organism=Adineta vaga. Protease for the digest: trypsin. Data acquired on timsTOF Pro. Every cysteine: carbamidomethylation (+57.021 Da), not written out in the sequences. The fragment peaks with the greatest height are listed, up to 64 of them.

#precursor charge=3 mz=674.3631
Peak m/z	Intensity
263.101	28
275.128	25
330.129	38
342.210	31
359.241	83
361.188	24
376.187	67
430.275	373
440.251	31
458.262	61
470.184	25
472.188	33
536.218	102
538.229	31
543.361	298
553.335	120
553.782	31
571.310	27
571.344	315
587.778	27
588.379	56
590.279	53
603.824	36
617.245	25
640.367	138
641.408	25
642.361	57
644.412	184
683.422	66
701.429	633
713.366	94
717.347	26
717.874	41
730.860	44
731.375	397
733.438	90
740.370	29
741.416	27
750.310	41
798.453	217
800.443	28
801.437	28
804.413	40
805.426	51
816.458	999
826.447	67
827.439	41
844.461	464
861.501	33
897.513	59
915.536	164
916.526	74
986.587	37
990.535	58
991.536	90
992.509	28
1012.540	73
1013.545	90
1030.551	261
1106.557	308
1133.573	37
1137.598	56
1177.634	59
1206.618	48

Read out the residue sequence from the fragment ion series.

Given a precursor m/z of 674.3631 and a charge of 3+, the neutral mass equals 2020.067 Da.

y series, read from the C-terminus, starting from water plus a proton (19.018):
y? 359.241: +340.223 = a gap, not read here
y? 430.275: +71.034 = A
y? 543.361: +113.086 = L/I
y? 644.412: +101.051 = T
y? 701.429: +57.017 = G
y? 816.458: +115.029 = D
y? 915.536: +99.078 = V
y? 1030.551: +115.015 = D
y? 1177.634: +147.083 = F
What is left from the last y ion to MH+: 843.44 = a gap, not read here

We read the b series from the N-terminus, starting from a proton (1.007):
b? 458.262: +457.255 = a gap, not read here
b? 571.344: +113.082 = L/I
b? 731.375: +160.031 = C(+57.02)
b? 844.461: +113.086 = L/I
b? 991.536: +147.075 = F
b? 1106.557: +115.021 = D

So far the sequence reads {457.255}LCLFDVDGTLA{340.223}, with masses in place of the unread parts. Mass does not tell L from I, so L stands for either.

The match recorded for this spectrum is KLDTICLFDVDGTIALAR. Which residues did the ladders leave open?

KLDT weighs 457.254, for the gap of 457.255.
LAR weighs 340.222, for the gap of 340.223.
Whole peptide: calculated 2020.066 Da, measured 2020.067.

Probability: 99%
Peak identities: 816.46 [y8]; 701.43 [y7]; 844.46 [b7]; 731.38 [b6]; 430.28 [y4]; 571.34 [b5]; 1106.56 [b9]; 543.36 [y5]; 1030.55 [y10]; 798.45 [y8-H2O]; 644.41 [y6]; 915.54 [y9]; 553.34 [b5-H2O]; 536.22 [internal CLFD]; 713.37 [b6-H2O]; 1013.55 [y10-H2O iso1]; 991.54 [b8]; 359.24 [y3]; 1012.54 [y10-H2O]; 826.45 [b7-H2O]; 376.19 [internal LFD]; 683.42 [y7-H2O]; 458.26 [b4]; 1177.63 [y11]; 897.51 [y9-H2O]; 730.86 [b13-H2O++]; 827.44 [b7-NH3]; 330.13 [internal DVD]; 342.21 [y3-NH3]; 553.78 [b9++]; 440.25 [b4-H2O]; 263.10 [internal FD]